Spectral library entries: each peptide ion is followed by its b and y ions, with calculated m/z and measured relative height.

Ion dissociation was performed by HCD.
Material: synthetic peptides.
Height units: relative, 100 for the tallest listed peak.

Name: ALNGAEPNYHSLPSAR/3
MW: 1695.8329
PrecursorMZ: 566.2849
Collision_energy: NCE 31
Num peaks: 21
175.119 6 y(1)
185.128 41 b(2)
299.171 4 b(3)
333.188 2 y(3)
356.193 2 b(4)
384.212 4 y(7) 2+
430.241 34 y(4)
465.743 4 y(8) 2+
522.765 6 y(9) 2+
543.325 9 y(5)
571.291 100 y(10) 2+
630.357 29 y(6)
635.812 9 y(11) 2+
671.331 8 y(12) 2+
699.842 27 y(13) 2+
756.863 27 y(14) 2+
767.416 24 y(7)
930.479 7 y(8)
1044.522 4 y(9)
1141.575 26 y(10)
1270.617 2 y(11)

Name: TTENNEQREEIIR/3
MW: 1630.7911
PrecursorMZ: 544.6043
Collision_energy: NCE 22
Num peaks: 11
203.103 21 b(2)
332.145 1 b(3)
401.287 1 y(3)
408.240 3 y(6) 2+
472.270 6 y(7) 2+
536.791 4 y(8) 2+
593.812 6 y(9) 2+
650.834 24 y(10) 2+
659.372 1 y(5)
715.355 100 y(11) 2+
765.879 13 y(12) 2+

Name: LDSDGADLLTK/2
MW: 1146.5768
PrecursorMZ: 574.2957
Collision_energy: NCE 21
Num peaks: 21
147.113 6 y(1)
229.118 72 b(2)
248.160 10 y(2)
316.150 10 b(3)
361.245 5 y(3)
431.177 11 b(4)
460.240 11 y(9) 2+
474.329 4 y(4)
488.199 2 b(5)
517.754 3 y(10) 2+
559.236 4 b(6)
589.356 11 y(5)
660.393 7 y(6)
674.263 2 b(7)
717.414 42 y(7)
787.347 3 b(8)
832.441 19 y(8)
900.431 3 b(9)
919.473 100 y(9)
1001.479 2 b(10)
1034.500 30 y(10)

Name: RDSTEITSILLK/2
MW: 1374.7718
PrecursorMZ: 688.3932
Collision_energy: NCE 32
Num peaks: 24
147.113 70 y(1)
260.197 73 y(2)
272.135 6 b(2)
351.674 10 b(6) 2+
359.167 2 b(3)
373.281 34 y(3)
402.198 11 b(7) 2+
445.714 6 b(8) 2+
460.215 1 b(4)
486.365 6 y(4)
502.256 10 b(9) 2+
558.798 12 b(10) 2+
573.397 5 y(5)
589.258 20 b(5)
674.445 5 y(6)
702.342 17 b(6)
787.529 3 y(7)
803.389 13 b(7)
890.421 56 b(8)
1003.505 100 b(9)
1104.651 2 y(10)
1116.589 97 b(10)
1219.678 2 y(11)
1229.674 46 b(11)

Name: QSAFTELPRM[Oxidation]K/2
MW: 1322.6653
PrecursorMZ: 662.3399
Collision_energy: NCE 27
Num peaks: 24
147.113 7 y(1)
216.098 43 b(2)
287.135 39 b(3)
294.148 5 y(2)
395.218 2 y(6) 2+
434.203 14 b(4)
445.742 14 y(7) 2+
450.249 5 y(3)
519.276 16 y(8) 2+
535.251 3 b(5)
547.302 100 y(4)
554.795 28 y(9) 2+
589.287 20 b(10) 2+
598.311 28 y(10) 2+
660.386 56 y(5)
664.294 8 b(6)
777.378 6 b(7)
789.429 43 y(6)
890.476 65 y(7)
1030.532 2 b(9)
1037.545 41 y(8)
1108.582 30 y(9)
1177.567 3 b(10)
1195.614 10 y(10)

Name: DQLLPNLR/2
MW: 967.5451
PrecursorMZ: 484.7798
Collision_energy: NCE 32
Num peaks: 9
175.119 5 y(1)
244.093 79 b(2)
250.153 3 y(4) 2+
288.203 2 y(2)
357.177 27 b(3)
402.246 2 y(3)
499.299 100 y(4)
612.383 43 y(5)
725.467 54 y(6)

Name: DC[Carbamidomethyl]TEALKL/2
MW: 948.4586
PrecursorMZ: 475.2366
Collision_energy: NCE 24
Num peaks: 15
132.102 24 y(1)
260.197 45 y(2)
276.065 56 b(2)
337.708 2 y(6) 2+
373.281 10 y(3)
377.113 7 b(3)
409.689 5 b(7) 2+
417.723 12 y(7) 2+
444.318 20 y(4)
506.155 5 b(4)
573.361 28 y(5)
577.192 17 b(5)
674.408 100 y(6)
690.276 24 b(6)
818.371 4 b(7)

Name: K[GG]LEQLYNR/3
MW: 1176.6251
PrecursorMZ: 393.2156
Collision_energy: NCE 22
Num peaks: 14
175.119 11 y(1)
226.616 9 y(3) 2+
243.140 6 b(3) 2+
283.158 6 y(4) 2+
289.162 31 y(2)
307.169 5 b(4) 2+
347.188 4 y(5) 2+
356.229 19 b(2)
452.225 100 y(3)
485.272 17 b(3)
565.309 43 y(4)
613.330 46 b(4)
693.368 21 y(5)
726.414 12 b(5)

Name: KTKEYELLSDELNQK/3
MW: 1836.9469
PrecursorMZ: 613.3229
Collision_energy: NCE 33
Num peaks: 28
147.113 9 y(1)
195.111 3 y(3) 2+
230.150 10 b(2)
275.171 17 y(2)
325.679 3 b(5) 2+
358.245 5 b(3)
389.214 47 y(3)
390.200 13 b(6) 2+
417.204 5 y(7) 2+
446.742 36 b(7) 2+
473.746 3 y(8) 2+
487.287 6 b(4)
502.298 29 y(4)
503.284 11 b(8) 2+
530.288 1 y(9) 2+
546.800 2 b(9) 2+
604.314 5 b(10) 2+
631.341 28 y(5)
650.351 7 b(5)
668.835 2 b(11) 2+
746.368 35 y(6)
779.393 23 b(6)
833.400 100 y(7)
855.433 1 y(14) 2+
892.477 42 b(7)
946.484 25 y(8)
1005.562 5 b(8)
1059.568 5 y(9)

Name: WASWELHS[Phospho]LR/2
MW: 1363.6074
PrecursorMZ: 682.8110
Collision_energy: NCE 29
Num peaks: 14
175.119 48 y(1)
258.124 98 b(2)
288.203 51 y(2)
345.156 63 b(3)
455.201 29 y(3)
510.737 21 y(7) 2+
554.253 100 y(8) 2+
589.771 62 y(9) 2+
592.260 24 y(4)
705.344 34 y(5)
834.387 39 y(6)
910.421 18 b(7)
1020.466 33 y(7)
1107.498 65 y(8)